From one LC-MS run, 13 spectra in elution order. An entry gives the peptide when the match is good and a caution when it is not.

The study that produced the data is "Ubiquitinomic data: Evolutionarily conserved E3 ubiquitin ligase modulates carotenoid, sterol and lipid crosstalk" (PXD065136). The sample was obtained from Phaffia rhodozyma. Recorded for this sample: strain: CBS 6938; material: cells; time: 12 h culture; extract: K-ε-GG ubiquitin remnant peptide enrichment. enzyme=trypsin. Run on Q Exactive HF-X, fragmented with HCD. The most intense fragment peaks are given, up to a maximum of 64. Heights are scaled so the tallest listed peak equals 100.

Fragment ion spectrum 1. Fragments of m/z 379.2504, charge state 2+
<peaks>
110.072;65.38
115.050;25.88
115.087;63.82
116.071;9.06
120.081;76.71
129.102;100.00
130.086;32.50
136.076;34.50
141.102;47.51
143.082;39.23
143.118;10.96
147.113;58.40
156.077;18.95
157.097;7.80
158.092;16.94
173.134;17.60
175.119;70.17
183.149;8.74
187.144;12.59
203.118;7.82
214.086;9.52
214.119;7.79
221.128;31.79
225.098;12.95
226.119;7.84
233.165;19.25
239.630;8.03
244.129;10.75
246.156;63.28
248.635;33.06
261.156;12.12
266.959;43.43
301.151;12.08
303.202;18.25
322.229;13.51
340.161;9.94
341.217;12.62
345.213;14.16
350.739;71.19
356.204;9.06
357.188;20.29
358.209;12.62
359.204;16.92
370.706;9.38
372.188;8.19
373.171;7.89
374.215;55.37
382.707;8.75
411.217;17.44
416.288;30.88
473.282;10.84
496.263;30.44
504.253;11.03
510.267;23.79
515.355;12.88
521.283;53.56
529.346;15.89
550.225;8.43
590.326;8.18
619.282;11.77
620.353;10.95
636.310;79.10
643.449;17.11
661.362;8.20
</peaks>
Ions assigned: 115.050 is b2, 129.102 is y1-H2O, 130.086 is y1-NH3, 147.113 is y1, 214.119 is b3, 322.229 is y6(2+), 350.739 is y7(2+), 643.449 is y6
Likeliest peptide: GGVGKLVK
Probability: 35%
Neutral mass: 756.486 Da

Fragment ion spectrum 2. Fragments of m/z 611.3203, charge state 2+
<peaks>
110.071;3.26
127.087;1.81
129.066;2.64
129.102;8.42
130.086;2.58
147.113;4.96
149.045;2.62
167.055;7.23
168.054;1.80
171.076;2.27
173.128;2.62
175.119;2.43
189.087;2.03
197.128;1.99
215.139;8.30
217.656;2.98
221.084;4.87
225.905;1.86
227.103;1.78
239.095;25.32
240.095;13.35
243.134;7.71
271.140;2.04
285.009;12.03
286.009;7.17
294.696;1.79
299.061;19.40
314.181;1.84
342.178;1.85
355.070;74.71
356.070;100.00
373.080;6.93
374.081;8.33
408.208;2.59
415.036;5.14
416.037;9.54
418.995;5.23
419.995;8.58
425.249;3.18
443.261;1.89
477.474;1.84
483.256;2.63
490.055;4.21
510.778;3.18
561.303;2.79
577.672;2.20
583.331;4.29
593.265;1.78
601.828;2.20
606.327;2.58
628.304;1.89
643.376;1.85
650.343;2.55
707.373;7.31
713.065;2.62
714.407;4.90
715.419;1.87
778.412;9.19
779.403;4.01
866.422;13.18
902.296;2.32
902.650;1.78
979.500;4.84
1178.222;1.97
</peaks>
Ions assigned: 129.102 is y1-H2O, 130.086 is y1-NH3, 147.113 is y1, 215.139 is a2, 243.134 is b2, 408.208 is y4, 650.343 is y5, 866.422 is y7, 979.500 is y8
Likeliest peptide: ELISEK[GG]SSSK
Probability: 90%
Molecular formula: C50H88N14O21; Calculated monoisotopic mass: 1220.6248 Da; Share of listed intensity explained: 12%; Neutral mass: 1220.626 Da

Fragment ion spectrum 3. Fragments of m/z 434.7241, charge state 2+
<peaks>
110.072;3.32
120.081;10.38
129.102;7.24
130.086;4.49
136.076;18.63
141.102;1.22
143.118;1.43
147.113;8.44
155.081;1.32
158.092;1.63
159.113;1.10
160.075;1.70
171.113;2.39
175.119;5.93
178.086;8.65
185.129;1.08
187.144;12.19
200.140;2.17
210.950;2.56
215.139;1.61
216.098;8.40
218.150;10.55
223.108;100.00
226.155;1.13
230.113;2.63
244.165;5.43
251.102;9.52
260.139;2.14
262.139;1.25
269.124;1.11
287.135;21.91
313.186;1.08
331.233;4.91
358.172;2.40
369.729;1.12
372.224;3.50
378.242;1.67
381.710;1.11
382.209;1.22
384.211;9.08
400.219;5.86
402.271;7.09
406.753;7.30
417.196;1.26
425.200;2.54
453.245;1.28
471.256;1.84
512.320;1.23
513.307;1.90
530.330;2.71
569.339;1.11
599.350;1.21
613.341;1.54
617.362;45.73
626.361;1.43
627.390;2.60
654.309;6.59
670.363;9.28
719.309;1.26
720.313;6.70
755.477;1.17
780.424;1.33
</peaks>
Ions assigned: 129.102 is y1-H2O, 130.086 is y1-NH3, 136.076 is imm Y, 147.113 is y1, 187.144 is a2, 215.139 is b2, 262.139 is y2, 425.200 is y3, 654.309 is y5
Likeliest peptide: TLTQYDK
Probability: 90%
Molecular formula: C38H61N9O14; Calculated monoisotopic mass: 867.4338 Da; Share of listed intensity explained: 16%; Neutral mass: 867.434 Da
Another precursor seems to contribute: SYSQAIAK [z=2] - 218.150 is y2, 251.102 is b2, 331.233 is y3, 402.271 is y4, 530.330 is y5, 617.362 is y6, 780.424 is y7

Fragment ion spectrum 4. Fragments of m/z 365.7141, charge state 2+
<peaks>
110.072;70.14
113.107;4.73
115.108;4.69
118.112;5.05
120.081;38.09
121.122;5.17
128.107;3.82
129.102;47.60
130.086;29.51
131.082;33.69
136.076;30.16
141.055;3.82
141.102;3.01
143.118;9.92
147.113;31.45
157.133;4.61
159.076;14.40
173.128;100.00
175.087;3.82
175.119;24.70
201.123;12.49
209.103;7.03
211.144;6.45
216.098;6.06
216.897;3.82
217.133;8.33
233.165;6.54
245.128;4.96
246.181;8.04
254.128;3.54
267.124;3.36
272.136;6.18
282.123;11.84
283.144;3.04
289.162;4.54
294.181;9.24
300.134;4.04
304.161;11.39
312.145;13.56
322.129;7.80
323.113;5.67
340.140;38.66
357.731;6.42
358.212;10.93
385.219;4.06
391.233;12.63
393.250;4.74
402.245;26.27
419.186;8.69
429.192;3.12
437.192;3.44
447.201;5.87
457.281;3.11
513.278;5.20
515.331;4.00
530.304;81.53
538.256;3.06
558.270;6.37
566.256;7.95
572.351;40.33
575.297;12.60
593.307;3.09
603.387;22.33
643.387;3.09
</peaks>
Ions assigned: 173.128 is a2, 175.119 is y1, 201.123 is b2, 272.136 is y2-NH3, 289.162 is y2, 385.219 is y3-NH3, 402.245 is y3, 513.278 is y5-NH3, 530.304 is y5, 643.387 is y6
Likeliest peptide: SIGALNR
Probability: 98%
Molecular formula: C30H55N11O10; Calculated monoisotopic mass: 729.4133 Da; Share of listed intensity explained: 29%; Neutral mass: 729.414 Da

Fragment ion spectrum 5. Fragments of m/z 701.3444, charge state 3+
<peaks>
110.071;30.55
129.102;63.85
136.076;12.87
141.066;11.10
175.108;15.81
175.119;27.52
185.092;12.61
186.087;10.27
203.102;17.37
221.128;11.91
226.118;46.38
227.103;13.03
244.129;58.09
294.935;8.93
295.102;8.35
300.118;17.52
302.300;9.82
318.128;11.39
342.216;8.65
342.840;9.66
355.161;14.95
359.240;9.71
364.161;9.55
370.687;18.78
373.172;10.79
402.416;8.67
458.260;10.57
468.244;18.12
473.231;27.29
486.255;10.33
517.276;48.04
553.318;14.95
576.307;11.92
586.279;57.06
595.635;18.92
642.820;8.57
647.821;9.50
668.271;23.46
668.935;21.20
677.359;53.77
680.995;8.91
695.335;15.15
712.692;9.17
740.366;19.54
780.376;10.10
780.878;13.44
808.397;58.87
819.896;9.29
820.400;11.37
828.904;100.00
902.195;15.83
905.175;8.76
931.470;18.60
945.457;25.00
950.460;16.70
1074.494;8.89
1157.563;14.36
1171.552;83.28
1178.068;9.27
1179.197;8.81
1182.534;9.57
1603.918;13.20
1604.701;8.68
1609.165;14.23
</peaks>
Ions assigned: 110.071 is imm H, 175.108 is a2, 175.119 is y1, 185.092 is b2-H2O, 203.102 is b2, 227.103 is internal-PE, 244.129 is internal-DK, 300.118 is b3-H2O, 318.128 is b3, 364.161 is internal-PEH, 373.172 is internal-PSST, 473.231 is y8(2+), 486.255 is internal-PSSTL, 576.307 is y5, 586.279 is y10(2+), 595.635 is y16(3+), 642.820 is y11(2+), 647.821 is b12(2+), 677.359 is y6, 695.335 is prec-H2O(3+), 780.376 is y14(2+), 780.878 is y14(2+) isotope, 808.397 is y7, 819.896 is y15-H2O(2+), 820.400 is y15-H2O(2+) isotope, 828.904 is y15(2+), 931.470 is b9, 945.457 is y8, 950.460 is y17(2+), 1074.494 is y9, 1157.563 is b11, 1171.552 is y10
Likeliest peptide: TTDKPSSTLPEHMTSQSVR
Probability: 99%
Molecular formula: C86H144N26O33S; Calculated monoisotopic mass: 2101.0110 Da; Share of listed intensity explained: 61%; Neutral mass: 2101.011 Da

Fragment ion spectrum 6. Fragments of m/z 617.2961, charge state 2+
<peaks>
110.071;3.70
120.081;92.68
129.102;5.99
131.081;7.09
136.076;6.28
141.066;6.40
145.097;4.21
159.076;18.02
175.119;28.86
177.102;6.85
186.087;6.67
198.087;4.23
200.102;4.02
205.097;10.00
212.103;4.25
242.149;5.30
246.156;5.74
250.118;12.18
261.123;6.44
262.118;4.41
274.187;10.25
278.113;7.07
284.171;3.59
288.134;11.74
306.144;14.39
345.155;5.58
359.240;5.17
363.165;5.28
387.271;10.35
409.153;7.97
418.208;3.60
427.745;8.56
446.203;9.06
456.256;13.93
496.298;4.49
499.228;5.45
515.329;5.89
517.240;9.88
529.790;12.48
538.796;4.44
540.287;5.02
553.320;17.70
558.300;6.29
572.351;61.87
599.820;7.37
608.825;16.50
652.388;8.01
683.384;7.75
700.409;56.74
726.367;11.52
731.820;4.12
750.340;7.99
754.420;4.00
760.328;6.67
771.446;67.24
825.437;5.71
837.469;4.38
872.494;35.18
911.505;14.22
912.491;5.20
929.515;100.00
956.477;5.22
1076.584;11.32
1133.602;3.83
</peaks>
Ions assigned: 110.071 is imm H, 129.102 is y1-H2O, 136.076 is imm Y, 250.118 is a2, 278.113 is b2, 284.171 is y2, 409.153 is b3, 540.287 is y6, 726.367 is y7, 825.437 is y8, 956.477 is y9
Likeliest peptide: NYMVWGAGAHK
Probability: 90%
Molecular formula: C56H80N16O14S; Calculated monoisotopic mass: 1232.5761 Da; Share of listed intensity explained: 8%; Neutral mass: 1232.578 Da
Another precursor seems to contribute: TGFGTAQGQLVR [z=2] - 159.076 is b2, 175.119 is y1, 274.187 is y2, 306.144 is b3, 363.165 is b4, 387.271 is y3, 515.329 is y4, 572.351 is y5, 700.409 is y6, 771.446 is y7, 872.494 is y8, 929.515 is y9, 1076.584 is y10, 1133.602 is y11

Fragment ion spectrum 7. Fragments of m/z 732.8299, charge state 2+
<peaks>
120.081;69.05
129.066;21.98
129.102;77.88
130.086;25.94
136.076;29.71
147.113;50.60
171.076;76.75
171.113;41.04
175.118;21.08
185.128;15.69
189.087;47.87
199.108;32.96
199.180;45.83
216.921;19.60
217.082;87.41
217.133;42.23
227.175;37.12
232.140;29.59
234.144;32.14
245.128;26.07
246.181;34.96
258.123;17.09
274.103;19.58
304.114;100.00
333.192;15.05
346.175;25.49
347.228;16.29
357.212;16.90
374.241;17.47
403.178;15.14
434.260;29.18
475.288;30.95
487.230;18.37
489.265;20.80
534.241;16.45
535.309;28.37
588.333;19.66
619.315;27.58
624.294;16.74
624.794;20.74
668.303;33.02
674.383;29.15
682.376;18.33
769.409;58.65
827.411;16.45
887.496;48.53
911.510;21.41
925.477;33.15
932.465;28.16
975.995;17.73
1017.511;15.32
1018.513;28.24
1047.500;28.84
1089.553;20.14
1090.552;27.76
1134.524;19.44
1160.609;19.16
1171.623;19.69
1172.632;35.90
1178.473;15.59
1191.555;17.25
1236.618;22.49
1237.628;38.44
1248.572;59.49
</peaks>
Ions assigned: 120.081 is imm F, 129.102 is y1-H2O, 130.086 is y1-NH3, 136.076 is imm Y, 147.113 is y1, 189.087 is a2, 217.082 is b2, 234.144 is y2, 274.103 is b3, 347.228 is y3, 434.260 is y4, 535.309 is y5, 624.794 is y12(2+), 682.376 is y6, 769.409 is y7, 932.465 is y8, 1047.500 is y9, 1134.524 is y10, 1191.555 is y11, 1248.572 is y12
Likeliest peptide: TDGGSDYSFTSLSK
Probability: 99%
Molecular formula: C62H93N15O26; Calculated monoisotopic mass: 1463.6416 Da; Share of listed intensity explained: 38%; Neutral mass: 1463.645 Da

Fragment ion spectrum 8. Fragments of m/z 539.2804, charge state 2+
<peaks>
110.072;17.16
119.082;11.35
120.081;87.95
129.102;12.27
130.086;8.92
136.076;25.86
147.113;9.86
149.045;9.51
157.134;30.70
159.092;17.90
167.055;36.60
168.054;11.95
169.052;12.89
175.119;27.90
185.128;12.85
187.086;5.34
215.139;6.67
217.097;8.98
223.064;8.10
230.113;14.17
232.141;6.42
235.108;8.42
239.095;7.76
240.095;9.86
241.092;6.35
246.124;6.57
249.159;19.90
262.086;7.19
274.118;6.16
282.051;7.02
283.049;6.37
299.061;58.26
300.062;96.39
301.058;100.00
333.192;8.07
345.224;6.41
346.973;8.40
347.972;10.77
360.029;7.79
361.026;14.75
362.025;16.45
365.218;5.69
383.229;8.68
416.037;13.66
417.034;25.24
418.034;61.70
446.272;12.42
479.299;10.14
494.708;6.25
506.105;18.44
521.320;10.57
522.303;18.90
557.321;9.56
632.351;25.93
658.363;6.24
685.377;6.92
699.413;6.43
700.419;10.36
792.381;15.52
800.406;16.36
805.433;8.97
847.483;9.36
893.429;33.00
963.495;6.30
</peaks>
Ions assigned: 157.134 is a2, 159.092 is imm W, 175.119 is y1, 185.128 is b2, 232.141 is y2, 345.224 is y3, 446.272 is y4, 632.351 is y5, 792.381 is y6, 893.429 is y7
Likeliest peptide: AITC[Carbamidomethyl]WTIGR
Probability: 99%
Molecular formula: C47H76N14O13S; Calculated monoisotopic mass: 1076.5437 Da; Share of listed intensity explained: 17%; Neutral mass: 1076.546 Da

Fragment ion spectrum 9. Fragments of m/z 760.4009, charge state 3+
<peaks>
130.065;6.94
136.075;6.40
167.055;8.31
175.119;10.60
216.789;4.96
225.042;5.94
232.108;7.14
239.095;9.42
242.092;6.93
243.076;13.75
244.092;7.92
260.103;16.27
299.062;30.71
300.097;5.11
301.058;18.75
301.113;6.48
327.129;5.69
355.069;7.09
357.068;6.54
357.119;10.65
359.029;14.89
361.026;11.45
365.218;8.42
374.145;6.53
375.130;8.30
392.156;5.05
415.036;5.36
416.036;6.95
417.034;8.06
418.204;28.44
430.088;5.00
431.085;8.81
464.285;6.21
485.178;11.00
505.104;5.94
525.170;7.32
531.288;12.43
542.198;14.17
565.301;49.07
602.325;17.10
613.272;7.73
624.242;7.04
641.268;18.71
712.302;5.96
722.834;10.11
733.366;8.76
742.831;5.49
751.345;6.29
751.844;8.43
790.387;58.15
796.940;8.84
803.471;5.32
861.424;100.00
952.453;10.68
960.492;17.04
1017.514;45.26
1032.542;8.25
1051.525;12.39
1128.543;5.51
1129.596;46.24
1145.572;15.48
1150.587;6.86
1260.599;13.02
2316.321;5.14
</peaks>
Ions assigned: 175.119 is y1, 565.301 is y10(2+), 796.940 is y15(2+), 803.471 is y6, 952.453 is b9, 1032.542 is y9, 1051.525 is b10, 1129.596 is y10, 1150.587 is b11
Likeliest peptide: LGIC[Carbamidomethyl]NEPPAVVPGGDTVK[GG]VSR
Probability: 90%
Molecular formula: C97H163N29O32S; Calculated monoisotopic mass: 2278.1740 Da; Share of listed intensity explained: 18%; Neutral mass: 2278.181 Da

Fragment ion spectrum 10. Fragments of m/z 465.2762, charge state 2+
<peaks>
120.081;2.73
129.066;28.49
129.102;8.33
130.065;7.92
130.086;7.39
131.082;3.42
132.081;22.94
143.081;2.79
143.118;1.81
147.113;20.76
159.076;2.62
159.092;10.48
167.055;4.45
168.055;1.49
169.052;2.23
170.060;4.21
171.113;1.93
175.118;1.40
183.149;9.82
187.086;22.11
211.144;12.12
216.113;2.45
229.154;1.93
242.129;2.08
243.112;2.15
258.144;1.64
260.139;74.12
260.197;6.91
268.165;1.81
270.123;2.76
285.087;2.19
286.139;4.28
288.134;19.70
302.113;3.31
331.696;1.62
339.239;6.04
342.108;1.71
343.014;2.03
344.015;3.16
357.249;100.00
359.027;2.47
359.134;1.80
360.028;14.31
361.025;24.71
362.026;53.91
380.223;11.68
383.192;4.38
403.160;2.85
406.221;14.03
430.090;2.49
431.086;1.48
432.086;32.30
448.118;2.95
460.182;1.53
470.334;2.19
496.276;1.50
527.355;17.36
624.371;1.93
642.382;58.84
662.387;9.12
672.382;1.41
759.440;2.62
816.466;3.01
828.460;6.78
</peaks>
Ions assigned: 120.081 is imm F, 129.102 is y1-H2O, 130.086 is y1-NH3, 143.118 is a2, 147.113 is y1, 171.113 is b2, 260.197 is y2, 268.165 is b3, 331.696 is y6(2+), 380.223 is y7(2+), 662.387 is y6, 759.440 is y7, 816.466 is y8
Likeliest peptide: LGPPSAFLK
Probability: 90%
Molecular formula: C45H72N10O11; Calculated monoisotopic mass: 928.5382 Da; Share of listed intensity explained: 11%; Neutral mass: 928.538 Da
Another precursor seems to contribute: TWDGIPLK [z=2] - 288.134 is b2, 357.249 is y3, 403.160 is b3, 460.182 is b4, 470.334 is y4, 527.355 is y5, 642.382 is y6, 828.460 is y7

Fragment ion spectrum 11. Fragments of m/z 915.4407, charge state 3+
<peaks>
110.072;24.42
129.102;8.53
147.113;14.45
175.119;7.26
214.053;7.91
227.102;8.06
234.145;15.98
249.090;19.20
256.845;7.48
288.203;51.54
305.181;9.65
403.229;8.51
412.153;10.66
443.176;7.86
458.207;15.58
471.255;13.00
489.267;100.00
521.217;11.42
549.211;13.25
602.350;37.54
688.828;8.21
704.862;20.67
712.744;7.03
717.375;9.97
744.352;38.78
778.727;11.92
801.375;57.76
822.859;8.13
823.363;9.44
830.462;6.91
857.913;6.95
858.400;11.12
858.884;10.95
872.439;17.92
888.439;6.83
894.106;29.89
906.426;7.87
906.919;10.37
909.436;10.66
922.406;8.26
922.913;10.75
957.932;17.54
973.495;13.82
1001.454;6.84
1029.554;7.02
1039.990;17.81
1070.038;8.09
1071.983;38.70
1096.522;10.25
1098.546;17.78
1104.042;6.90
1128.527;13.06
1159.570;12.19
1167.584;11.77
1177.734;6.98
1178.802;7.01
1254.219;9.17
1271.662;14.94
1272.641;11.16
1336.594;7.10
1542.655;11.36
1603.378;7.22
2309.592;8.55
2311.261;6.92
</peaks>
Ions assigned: 110.072 is imm H, 129.102 is y1-H2O, 147.113 is y1, 234.145 is y2, 249.090 is b2, 305.181 is y3, 412.153 is b3, 471.255 is y5-H2O, 489.267 is y5, 521.217 is a4, 549.211 is b4, 602.350 is y6, 704.862 is y14(2+), 717.375 is y7, 822.859 is b15(2+), 823.363 is b15(2+) isotope, 830.462 is y8, 872.439 is y17(2+), 894.106 is prec-CH4SO(3+), 909.436 is prec-H2O(3+), 922.406 is b17(2+), 922.913 is b17(2+) isotope, 957.932 is b18(2+), 1001.454 is b9, 1029.554 is y10, 1070.038 is y21(2+), 1071.983 is b20(2+), 1098.546 is y22(2+), 1128.527 is b21(2+), 1271.662 is y13, 1336.594 is b12
Likeliest peptide: TM[Oxidation]YHGGPQISFTHGNAQALDIPSASK
Probability: 99%
Molecular formula: C119H182N34O39S; Calculated monoisotopic mass: 2743.3024 Da; Share of listed intensity explained: 56%; Neutral mass: 2743.300 Da

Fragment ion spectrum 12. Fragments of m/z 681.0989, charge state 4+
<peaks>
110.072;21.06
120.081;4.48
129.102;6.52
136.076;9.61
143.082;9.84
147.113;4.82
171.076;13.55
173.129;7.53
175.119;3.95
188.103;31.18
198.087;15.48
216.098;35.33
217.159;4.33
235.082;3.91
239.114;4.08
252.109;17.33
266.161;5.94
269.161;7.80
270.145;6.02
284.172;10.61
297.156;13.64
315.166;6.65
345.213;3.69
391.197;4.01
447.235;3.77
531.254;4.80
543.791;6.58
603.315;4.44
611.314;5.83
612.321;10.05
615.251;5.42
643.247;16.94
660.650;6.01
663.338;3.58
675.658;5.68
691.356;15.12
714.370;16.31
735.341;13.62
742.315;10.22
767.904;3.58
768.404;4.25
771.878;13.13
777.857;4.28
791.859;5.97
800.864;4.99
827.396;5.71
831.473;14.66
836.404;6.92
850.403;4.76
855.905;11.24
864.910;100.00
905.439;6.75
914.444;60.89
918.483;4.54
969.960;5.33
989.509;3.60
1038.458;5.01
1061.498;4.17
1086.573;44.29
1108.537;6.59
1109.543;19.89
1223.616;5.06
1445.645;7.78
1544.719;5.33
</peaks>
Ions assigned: 110.072 is imm H, 120.081 is imm F, 129.102 is y1-H2O, 136.076 is imm Y, 147.113 is y1, 239.114 is b2, 297.156 is b6-H2O(2+), 345.213 is y3, 391.197 is b8-H2O(2+), 611.314 is b6, 767.904 is y14(2+), 768.404 is y14(2+) isotope, 831.473 is y8
Likeliest peptide: THTTAVSTQM[Oxidation]LYNLANQPGGFKPTK
Probability: 90%
Molecular formula: C119H189N33O38S; Calculated monoisotopic mass: 2720.3592 Da; Share of listed intensity explained: 14%; Neutral mass: 2720.366 Da

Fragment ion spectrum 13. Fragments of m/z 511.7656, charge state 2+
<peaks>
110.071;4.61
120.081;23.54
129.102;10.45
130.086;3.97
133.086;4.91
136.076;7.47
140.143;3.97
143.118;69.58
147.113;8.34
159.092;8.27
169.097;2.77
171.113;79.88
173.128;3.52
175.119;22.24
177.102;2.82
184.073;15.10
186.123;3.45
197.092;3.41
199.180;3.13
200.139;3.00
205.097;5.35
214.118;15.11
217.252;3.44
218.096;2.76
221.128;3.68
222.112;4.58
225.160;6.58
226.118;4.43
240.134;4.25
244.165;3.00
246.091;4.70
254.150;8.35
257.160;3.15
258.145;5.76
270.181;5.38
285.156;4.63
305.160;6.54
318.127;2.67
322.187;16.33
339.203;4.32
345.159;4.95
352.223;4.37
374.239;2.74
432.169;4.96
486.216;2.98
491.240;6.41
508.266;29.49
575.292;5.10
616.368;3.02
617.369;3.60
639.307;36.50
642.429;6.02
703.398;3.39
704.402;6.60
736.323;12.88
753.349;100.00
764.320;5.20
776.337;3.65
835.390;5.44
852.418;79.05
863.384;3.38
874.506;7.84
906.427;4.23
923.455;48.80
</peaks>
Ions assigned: 120.081 is imm F, 143.118 is a2, 159.092 is imm W, 171.113 is b2, 175.119 is y1, 186.123 is internal-VN-CO, 214.118 is internal-VN, 218.096 is internal-NM-CO, 246.091 is internal-NM, 270.181 is b3, 285.156 is internal-AVN, 305.160 is y2-NH3, 318.127 is internal-MW, 322.187 is y2, 345.159 is internal-VNM, 432.169 is internal-NMW, 491.240 is y3-NH3, 508.266 is y3, 639.307 is y4, 736.323 is y5-NH3, 753.349 is y5, 835.390 is y6-NH3, 852.418 is y6, 906.427 is y7-NH3, 923.455 is y7
Likeliest peptide: VAVNMWFR
Probability: 99%
Molecular formula: C48H71N13O10S; Calculated monoisotopic mass: 1021.5168 Da; Share of listed intensity explained: 76%; Neutral mass: 1021.517 Da